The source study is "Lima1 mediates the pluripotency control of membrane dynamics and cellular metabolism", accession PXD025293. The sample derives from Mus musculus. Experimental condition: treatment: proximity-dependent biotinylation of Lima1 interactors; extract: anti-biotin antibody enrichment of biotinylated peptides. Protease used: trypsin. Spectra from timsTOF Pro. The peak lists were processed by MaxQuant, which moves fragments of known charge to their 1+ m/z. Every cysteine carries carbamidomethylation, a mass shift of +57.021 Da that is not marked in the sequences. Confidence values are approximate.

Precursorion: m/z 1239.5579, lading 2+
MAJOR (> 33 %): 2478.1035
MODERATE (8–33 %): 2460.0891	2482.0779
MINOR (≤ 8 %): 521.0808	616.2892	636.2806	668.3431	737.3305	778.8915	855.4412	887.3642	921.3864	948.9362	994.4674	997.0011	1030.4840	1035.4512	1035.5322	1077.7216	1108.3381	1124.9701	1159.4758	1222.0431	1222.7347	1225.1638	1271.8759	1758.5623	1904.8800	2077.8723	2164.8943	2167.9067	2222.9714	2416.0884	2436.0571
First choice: LVTSPCCIVTSTYGW(ox)TANM(ox)ER
ID confidence: weak, 40%
Could also be: none of these [weak, 60%]
Precursor neutral mass: 2477.101 Da
Peak labels: 636.2806: y5; 737.3305: y6; 921.3864: y7-H2O; 1124.9701: y19-NH3(2+); 1159.4758: y9; 2077.8723: y17; 2164.8943: y18; 2478.1035: precursor